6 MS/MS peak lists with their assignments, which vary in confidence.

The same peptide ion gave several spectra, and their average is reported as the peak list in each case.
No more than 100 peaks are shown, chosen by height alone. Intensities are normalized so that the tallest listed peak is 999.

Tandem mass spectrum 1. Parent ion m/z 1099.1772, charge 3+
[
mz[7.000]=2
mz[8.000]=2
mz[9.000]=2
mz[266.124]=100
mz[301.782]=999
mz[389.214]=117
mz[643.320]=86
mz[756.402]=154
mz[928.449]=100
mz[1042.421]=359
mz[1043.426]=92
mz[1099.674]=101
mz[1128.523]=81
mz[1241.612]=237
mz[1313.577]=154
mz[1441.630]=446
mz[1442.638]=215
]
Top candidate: AGHLTYLGDAEIGDN[Deamidated]VNIGAGTITC[Carbamidomethyl]NYDGANK - 0.60; or AGHLTYLGDAEIGDNVN[Deamidated]IGAGTITC[Carbamidomethyl]NYDGANK - 0.30
Peak labels for the leading candidate: 389.214 is y4 | 1042.421 is y9 | 1313.577 is y12 | 1441.630 is y14 | 266.124 is b3 | 643.320 is b6 | 756.402 is b7 | 928.449 is b9 | 1128.523 is b11 | 1241.612 is b12 | 1043.426 is y9 M+1 | 1442.638 is y14 M+1

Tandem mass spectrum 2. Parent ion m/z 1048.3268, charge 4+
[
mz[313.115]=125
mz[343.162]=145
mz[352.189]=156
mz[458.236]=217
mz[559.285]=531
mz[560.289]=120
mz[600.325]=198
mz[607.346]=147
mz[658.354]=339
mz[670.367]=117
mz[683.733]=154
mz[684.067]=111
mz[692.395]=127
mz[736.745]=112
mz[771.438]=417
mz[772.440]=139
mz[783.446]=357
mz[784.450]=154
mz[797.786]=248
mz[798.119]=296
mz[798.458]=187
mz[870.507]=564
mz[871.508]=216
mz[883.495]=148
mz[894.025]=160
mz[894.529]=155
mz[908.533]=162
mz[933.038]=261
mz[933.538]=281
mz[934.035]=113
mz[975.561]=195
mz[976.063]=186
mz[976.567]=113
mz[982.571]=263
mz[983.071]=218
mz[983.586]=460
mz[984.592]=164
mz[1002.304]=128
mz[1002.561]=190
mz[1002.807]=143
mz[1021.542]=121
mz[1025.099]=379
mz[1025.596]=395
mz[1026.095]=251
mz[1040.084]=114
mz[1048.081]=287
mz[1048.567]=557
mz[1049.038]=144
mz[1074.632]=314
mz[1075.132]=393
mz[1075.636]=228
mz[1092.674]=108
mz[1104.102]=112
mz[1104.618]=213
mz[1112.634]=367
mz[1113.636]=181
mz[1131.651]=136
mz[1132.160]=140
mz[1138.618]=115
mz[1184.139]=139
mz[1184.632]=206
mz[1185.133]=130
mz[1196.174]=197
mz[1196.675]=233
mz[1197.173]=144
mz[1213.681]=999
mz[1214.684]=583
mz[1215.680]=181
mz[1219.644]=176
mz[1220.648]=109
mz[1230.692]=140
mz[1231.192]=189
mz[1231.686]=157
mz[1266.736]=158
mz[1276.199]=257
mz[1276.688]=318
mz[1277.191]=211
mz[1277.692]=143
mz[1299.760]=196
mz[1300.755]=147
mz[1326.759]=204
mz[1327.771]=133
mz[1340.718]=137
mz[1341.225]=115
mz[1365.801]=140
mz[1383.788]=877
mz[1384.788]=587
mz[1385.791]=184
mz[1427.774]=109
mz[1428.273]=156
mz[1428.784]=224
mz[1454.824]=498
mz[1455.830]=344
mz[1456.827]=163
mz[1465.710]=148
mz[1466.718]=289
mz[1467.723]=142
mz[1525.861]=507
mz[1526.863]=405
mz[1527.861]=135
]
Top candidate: AIPKEMLPLVDKPLIQYVVN[Deamidated]EC[Carbamidomethyl]IAAGITEIVLVTHSSK - 0.99
Stretches of unproven order: A1-I2, P3-M6, P8-Q16, N20-E21, C22-I23, H35-K38
Peak labels: 458.236 is y4 | 559.285 is y5 | 658.354 is y6 | 771.438 is y7 | 870.507 is y8 | 983.586 is y9 | 1112.634 is y10 | 1213.681 is y11 | 607.346 is y11(2+) | 1326.759 is y12 | 1383.788 is y13 | 692.395 is y13(2+) | 1454.824 is y14 | 1525.861 is y15 | 600.325 is y17(3+) | 1002.304 is y36(4+) | 670.367 is b6 | 783.446 is b7 | 894.025 is b16(2+) | 975.561 is b17(2+) | 1025.099 is b18(2+) | 683.733 is b18(3+) | 1074.632 is b19(2+) | 560.289 is y5 M+1 | 684.067 is b18(3+) M+1 | 772.440 is y7 M+1 | 784.450 is b7 M+1 | 871.508 is y8 M+1 | 894.529 is b16(2+) M+1 | 976.063 is b17(2+) M+1 | 976.567 is b17(2+) M+2 | 984.592 is y9 M+1 | 1002.561 is y36(4+) M+1 | 1002.807 is y36(4+) M+2 | 1025.596 is b18(2+) M+1 | 1026.095 is b18(2+) M+2 | 1075.132 is b19(2+) M+1 | 1075.636 is b19(2+) M+2 | 1113.636 is y10 M+1 | 1214.684 is y11 M+1 | 1215.680 is y11 M+2 | 1327.771 is y12 M+1 | 1384.788 is y13 M+1 | 1385.791 is y13 M+2 | 1455.830 is y14 M+1 | 1456.827 is y14 M+2 | 1526.863 is y15 M+1 | 1527.861 is y15 M+2

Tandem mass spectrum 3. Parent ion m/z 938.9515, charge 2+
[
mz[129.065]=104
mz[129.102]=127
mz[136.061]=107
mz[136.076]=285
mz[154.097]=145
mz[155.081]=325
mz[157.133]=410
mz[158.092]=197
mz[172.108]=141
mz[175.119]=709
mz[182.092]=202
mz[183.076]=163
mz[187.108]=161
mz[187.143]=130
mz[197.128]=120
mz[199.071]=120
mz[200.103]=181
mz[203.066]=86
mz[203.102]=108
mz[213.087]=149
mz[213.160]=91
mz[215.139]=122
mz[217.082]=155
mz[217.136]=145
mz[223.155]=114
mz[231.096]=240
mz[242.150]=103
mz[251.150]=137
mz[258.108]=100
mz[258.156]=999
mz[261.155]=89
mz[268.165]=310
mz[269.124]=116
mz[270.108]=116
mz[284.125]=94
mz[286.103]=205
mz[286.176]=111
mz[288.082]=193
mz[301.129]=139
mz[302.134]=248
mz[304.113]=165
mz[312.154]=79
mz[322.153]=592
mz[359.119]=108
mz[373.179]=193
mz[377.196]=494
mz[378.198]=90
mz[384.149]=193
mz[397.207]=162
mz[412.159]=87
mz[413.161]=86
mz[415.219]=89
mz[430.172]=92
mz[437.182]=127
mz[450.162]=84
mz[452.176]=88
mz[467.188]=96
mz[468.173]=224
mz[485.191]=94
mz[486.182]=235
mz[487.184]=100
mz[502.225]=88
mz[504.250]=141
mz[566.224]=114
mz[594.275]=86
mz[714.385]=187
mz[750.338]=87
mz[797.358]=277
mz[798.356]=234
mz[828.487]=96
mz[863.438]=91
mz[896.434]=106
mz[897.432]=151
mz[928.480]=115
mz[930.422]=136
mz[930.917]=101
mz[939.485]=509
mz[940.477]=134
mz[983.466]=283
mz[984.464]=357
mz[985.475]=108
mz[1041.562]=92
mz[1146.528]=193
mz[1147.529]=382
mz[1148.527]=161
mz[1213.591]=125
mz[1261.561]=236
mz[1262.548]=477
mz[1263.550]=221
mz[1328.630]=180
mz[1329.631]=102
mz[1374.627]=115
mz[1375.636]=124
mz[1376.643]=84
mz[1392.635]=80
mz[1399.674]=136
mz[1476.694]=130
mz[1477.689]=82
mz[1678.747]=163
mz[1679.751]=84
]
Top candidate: ALTEANGDIELAIEN[Deamidated]M[Oxidation]R - 0.99
Stretches of unproven order: A1-T3, A5-E10, A12-I13
Peak labels: 175.119 is y1 | 322.153 is y2 | 437.182 is y3 | 566.224 is y4 | 750.338 is y6 | 863.438 is y7 | 286.176 is b3 | 415.219 is b4 | 158.092 is y1-NH3 | 258.156 is y2-CH4SO | 373.179 is y3-CH4SO | 502.225 is y4-CH4SO | 928.480 is y8-CH4SO | 1041.562 is y9-CH4SO | 1213.591 is y11-CH4SO | 1374.627 is y12-NH3 | 268.165 is b3-H2O | 397.207 is b4-H2O | 157.133 is a2 | 1375.636 is y12-NH3 M+1 | 1376.643 is y12-NH3 M+2

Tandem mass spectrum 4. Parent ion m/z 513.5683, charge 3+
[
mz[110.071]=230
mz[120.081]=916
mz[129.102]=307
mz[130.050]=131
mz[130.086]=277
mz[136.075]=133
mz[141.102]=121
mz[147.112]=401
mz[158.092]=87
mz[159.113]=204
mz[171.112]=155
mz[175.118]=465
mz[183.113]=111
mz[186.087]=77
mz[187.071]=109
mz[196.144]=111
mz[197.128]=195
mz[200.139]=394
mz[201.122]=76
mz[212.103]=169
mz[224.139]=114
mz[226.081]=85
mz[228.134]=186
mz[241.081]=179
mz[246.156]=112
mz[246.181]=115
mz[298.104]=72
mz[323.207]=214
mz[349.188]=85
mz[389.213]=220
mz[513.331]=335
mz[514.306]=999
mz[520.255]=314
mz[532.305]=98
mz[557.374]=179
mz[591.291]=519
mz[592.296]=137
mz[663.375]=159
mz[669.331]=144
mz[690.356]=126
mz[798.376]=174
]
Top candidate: ANENGESFVAMVDR - 0.90
Stretches of unproven order: A1-N2, E3-F8, V12-D13
Peak labels: 175.118 is y1 | 389.213 is y3 | 520.255 is y4 | 591.291 is y5 | 690.356 is y6 | 186.087 is b2 | 298.104 is b3-NH3 | 158.092 is a2 | 120.081 is immonium F | 592.296 is y5 M+1

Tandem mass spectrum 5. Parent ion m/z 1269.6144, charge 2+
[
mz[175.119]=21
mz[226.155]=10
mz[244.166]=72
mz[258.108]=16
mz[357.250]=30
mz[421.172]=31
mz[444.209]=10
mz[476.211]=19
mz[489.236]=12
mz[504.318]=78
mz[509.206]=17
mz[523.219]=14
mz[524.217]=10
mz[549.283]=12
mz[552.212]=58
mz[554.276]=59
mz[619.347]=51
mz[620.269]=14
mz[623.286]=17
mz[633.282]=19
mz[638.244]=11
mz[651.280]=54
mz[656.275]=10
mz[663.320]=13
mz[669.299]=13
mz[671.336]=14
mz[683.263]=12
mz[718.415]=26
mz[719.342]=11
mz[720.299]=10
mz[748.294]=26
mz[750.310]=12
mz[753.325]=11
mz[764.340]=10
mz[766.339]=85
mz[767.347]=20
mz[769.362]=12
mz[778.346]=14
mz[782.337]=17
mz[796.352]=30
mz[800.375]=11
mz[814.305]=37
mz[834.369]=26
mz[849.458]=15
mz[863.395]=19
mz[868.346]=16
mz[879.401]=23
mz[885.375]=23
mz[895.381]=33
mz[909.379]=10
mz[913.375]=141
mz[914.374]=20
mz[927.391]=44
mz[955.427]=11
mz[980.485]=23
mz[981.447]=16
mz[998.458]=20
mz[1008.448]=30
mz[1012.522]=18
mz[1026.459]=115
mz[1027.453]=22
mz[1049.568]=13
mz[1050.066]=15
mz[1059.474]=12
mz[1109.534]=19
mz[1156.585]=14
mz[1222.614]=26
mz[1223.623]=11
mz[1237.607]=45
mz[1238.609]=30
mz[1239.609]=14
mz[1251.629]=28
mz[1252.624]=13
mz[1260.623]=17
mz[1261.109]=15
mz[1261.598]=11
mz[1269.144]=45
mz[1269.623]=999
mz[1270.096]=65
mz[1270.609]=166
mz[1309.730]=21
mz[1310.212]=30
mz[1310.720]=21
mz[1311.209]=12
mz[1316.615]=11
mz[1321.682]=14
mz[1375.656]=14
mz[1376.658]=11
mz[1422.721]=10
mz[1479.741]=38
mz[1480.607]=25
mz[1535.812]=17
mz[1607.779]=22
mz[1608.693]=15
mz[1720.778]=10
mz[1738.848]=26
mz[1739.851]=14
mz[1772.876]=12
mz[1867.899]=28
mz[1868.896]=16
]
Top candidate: AKEDNIEMQGTVLETLPN[Deamidated]TMFR - 0.99
Stretches of unproven order: A1-D4, N5-I6, M8-Q9, T15-L16, T19-F21
Peak labels: 175.119 is y1 | 554.276 is y4 | 669.299 is y5 | 980.485 is y8 | 1109.534 is y9 | 1222.614 is y10 | 1321.682 is y11 | 1422.721 is y12 | 1479.741 is y13 | 1738.848 is y15 | 1867.899 is y16 | 444.209 is b4 | 671.336 is b6 | 800.375 is b7 | 1059.474 is b9 | 1316.615 is b12 | 1772.876 is b16 | 651.280 is y5-H2O | 1260.623 is p-H2O(2+) | 1261.109 is p-NH3(2+) | 1269.623 is p(2+) | 1223.623 is y10 M+1 | 1261.598 is p-NH3(2+) M+1 | 1739.851 is y15 M+1 | 1868.896 is y16 M+1

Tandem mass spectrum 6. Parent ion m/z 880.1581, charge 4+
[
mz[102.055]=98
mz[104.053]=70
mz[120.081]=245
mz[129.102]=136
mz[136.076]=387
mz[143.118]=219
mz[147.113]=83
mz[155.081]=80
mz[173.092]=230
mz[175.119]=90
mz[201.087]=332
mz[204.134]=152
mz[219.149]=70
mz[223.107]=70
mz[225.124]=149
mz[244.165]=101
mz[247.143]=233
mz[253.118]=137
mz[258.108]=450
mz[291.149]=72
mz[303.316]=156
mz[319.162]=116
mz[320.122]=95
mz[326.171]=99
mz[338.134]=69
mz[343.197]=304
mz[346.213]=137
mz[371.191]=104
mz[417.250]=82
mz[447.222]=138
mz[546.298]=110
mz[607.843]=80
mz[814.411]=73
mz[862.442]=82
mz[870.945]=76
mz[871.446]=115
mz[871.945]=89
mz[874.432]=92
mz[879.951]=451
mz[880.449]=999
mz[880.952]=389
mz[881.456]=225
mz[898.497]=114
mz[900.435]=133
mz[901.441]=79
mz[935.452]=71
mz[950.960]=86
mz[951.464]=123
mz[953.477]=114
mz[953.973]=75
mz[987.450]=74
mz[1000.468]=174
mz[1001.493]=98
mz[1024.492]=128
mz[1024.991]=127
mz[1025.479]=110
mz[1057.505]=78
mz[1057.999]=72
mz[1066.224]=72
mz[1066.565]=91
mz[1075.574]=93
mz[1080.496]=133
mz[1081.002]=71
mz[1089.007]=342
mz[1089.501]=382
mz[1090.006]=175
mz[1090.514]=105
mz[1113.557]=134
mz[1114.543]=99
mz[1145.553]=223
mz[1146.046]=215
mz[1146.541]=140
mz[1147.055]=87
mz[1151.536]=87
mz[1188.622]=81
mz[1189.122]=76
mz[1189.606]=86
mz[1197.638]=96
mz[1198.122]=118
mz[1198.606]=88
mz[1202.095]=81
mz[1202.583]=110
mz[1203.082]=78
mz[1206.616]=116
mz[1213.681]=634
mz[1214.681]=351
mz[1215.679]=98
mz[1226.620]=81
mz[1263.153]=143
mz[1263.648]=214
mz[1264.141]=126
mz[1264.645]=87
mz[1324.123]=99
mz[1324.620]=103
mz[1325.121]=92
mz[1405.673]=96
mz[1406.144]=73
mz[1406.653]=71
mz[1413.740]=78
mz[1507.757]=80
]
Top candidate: AEGISSYYDELIEM[Oxidation]TSYWHLLGEGTHTVN[Deamidated]GK - 0.99
Stretches of unproven order: A1-E2, S5-Y7, D9-E10, S16-H19, G22-E23, G24-V28
Peak labels: 147.113 is y1 | 204.134 is y2 | 319.162 is y3 | 814.411 is y8 | 1000.468 is y10 | 1113.557 is y11 | 1226.620 is y12 | 900.435 is y16(2+) | 950.960 is y17(2+) | 1024.492 is y18(2+) | 1089.007 is y19(2+) | 1145.553 is y20(2+) | 1202.095 is y21(2+) | 1324.123 is y23(2+) | 1405.673 is y24(2+) | 201.087 is b2 | 258.108 is b3 | 371.191 is b4 | 129.102 is y1-H2O | 1080.496 is y19-NH3(2+) | 173.092 is a2 | 343.197 is a4 | 320.122 is internal-SSY-H2O | 338.134 is internal-SSY | 102.055 is immonium E | 104.053 is immonium M | 136.076 is immonium Y | 951.464 is y17(2+) M+1 | 1024.991 is y18(2+) M+1 | 1025.479 is y18(2+) M+2 | 1081.002 is y19-NH3(2+) M+1 | 1089.501 is y19(2+) M+1 | 1090.006 is y19(2+) M+2 | 1090.514 is y19(2+) M+3 | 1114.543 is y11 M+1 | 1146.046 is y20(2+) M+1 | 1146.541 is y20(2+) M+2 | 1147.055 is y20(2+) M+3 | 1202.583 is y21(2+) M+1 | 1203.082 is y21(2+) M+2 | 1324.620 is y23(2+) M+1 | 1325.121 is y23(2+) M+2

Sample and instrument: Sampled organism(s): Escherichia coli. Fragmentation used: HCD.